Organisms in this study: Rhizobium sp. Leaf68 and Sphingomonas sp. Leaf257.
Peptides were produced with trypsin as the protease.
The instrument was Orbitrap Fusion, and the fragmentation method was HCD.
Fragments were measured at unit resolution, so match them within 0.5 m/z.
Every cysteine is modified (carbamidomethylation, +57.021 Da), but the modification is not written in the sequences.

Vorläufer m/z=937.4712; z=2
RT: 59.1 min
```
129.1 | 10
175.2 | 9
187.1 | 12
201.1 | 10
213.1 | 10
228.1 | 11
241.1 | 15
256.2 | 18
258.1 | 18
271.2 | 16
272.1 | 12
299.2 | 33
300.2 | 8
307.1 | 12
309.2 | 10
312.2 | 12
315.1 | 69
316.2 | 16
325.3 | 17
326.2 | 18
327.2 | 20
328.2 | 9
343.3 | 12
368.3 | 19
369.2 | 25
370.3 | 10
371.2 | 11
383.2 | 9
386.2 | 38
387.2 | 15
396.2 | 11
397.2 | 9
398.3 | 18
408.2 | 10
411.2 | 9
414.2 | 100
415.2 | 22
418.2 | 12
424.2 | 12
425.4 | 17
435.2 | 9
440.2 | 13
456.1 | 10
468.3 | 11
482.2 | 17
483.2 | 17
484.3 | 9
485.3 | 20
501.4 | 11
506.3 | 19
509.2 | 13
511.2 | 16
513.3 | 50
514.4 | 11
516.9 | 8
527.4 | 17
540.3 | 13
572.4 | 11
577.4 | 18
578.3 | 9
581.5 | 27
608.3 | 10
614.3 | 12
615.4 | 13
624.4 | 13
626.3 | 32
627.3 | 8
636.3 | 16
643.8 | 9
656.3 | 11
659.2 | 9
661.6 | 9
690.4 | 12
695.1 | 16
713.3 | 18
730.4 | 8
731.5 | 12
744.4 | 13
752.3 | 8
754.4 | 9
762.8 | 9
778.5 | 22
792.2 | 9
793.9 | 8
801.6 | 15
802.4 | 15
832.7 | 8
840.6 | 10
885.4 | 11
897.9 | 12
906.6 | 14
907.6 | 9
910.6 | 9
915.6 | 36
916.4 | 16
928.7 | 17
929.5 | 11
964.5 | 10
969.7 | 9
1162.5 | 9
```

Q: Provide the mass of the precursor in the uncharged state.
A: Evaluating 2 × (m/z − 1.00728) gives 1872.928 Da.

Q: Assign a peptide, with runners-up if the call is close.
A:
1) DAAGVVLSPGTSELAAQCK, probability 0.99

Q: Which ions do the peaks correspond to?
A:
ion	m/z
b5	414.2
b4	315.1
b6	513.3
a5	386.2
b7	626.3
y11 2+	581.5
b5 isotope	415.2
a6	485.3
y4	506.3
y5	577.4
b8	713.3
b3	258.1
prec-H2O 2+	928.7
y3-NH3	418.2
y6	690.4
y2	307.1
b2	187.1
b5-H2O	396.2
b6 isotope	514.4
b7-H2O	608.3
y1-H2O	129.1
y3	435.2
y5 isotope	578.3
b7 isotope	627.3